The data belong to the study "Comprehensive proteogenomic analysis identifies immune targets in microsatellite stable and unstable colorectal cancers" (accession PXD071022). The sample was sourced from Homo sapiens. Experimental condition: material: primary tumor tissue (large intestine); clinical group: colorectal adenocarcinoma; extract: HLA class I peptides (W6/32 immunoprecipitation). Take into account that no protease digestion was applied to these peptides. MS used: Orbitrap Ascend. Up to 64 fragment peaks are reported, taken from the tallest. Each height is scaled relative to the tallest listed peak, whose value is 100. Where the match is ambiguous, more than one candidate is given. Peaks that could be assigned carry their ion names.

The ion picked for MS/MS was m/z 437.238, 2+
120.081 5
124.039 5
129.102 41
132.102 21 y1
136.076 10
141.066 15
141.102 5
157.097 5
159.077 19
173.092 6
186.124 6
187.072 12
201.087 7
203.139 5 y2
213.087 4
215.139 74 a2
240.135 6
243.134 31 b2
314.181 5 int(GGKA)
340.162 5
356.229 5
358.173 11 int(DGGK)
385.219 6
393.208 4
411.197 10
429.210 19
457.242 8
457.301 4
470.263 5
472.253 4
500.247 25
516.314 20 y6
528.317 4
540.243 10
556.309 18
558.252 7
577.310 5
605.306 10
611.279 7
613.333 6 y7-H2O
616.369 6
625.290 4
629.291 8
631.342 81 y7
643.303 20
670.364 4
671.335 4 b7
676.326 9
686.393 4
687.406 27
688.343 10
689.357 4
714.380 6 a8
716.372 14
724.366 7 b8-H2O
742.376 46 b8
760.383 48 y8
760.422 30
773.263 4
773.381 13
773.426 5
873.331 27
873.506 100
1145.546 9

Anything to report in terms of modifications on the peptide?
No, none.

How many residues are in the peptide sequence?
It contains 9 residues.

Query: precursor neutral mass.
It is 872.461 Da, since (m/z − 1.00728) × 2 gives that value.

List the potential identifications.
IEDGGKAAL
ID confidence: confident

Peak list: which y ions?
y1, y2, y6, y7 and y8.

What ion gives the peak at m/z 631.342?
m/z 631.342 is due to y7, that is, the last 7 residues (DGGKAAL), charge 1+.